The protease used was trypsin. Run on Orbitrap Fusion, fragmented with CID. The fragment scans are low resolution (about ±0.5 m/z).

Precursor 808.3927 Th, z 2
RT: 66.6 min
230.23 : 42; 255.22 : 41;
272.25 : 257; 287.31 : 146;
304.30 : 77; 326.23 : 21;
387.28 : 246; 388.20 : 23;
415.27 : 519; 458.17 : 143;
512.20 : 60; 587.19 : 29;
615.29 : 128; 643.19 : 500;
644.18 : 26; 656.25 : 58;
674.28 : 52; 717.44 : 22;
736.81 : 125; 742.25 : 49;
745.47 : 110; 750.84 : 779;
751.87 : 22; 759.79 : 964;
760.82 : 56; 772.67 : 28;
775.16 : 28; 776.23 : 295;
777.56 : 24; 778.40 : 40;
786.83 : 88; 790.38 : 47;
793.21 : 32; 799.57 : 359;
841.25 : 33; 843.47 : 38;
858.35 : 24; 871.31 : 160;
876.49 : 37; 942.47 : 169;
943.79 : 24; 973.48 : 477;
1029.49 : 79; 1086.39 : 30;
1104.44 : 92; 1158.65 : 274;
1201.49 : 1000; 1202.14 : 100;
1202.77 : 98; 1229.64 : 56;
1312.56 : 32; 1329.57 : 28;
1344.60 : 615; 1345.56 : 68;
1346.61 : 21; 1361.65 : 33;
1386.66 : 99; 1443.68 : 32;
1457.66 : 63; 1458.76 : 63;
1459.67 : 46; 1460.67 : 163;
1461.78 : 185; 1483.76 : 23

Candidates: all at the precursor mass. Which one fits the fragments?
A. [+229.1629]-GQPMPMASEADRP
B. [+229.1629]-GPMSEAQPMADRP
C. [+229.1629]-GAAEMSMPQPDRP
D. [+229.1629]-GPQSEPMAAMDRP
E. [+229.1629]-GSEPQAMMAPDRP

A fits best. The b and y ions that match come to 22 for A, 9 for B, 8 for C, 9 for D and 8 for E.

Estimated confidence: firm, 99%
Peak identities:
- y2-NH3, 255.22
- y2, 272.25
- b1, 287.31
- y3 or a2, 387.28
- b2, 415.27
- y4, 458.17
- b3, 512.20
- y5, 587.19
- a4, 615.29
- b4, 643.19
- b4+i, 644.18
- y6, 674.28
- y7, 745.47
- b12^2, 750.84
- precursor-H2O^2, 799.57
- a6, 843.47
- y8-H2O, 858.35
- b6, 871.31
- y8, 876.49
- b7, 942.47
- y9, 973.48
- b8, 1029.49
- y10-H2O, 1086.39
- y10, 1104.44
- b9, 1158.65
- y11, 1201.49
- b10, 1229.64
- y12-NH3, 1312.56
- y12, 1329.57
- b11, 1344.60
- b11+i, 1345.56
- b12-NH3, 1483.76